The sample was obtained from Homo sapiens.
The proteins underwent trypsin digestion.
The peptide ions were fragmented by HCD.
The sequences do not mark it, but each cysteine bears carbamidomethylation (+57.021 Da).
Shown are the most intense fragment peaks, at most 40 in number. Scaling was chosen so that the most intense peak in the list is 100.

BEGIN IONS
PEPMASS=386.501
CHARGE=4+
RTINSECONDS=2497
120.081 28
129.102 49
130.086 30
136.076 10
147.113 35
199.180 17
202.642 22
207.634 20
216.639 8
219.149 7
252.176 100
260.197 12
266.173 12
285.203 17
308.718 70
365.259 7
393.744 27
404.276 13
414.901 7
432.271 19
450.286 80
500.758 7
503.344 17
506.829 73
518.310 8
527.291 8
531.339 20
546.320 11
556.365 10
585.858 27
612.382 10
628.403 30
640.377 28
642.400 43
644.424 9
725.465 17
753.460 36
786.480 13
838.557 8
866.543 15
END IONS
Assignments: 120.081 = imm. F, 129.102 = y1-H2O, 130.086 = y1-NH3, 147.113 = y1, 207.634 = b3-H2O^2+, 216.639 = b3^2+, 260.197 = y2, 266.173 = b4^2+, 285.203 = b2, 393.744 = y7^2+, 404.276 = a3, 432.271 = b3, 450.286 = y8^2+, 503.344 = a4, 506.829 = y9^2+, 531.339 = b4, 556.365 = y10^2+, 585.858 = b10^2+, 642.400 = b11^2+, 644.424 = b5, 786.480 = y7
Candidate peptides:
  RKFVLLAREGLLK - very high, 99%
PTMs: none; Matched intensity: 57%; Protein's organism: Homo sapiens; Measured neutral mass: 1541.975 Da; Residues whose order the peaks leave open: R1-K2, A7-G10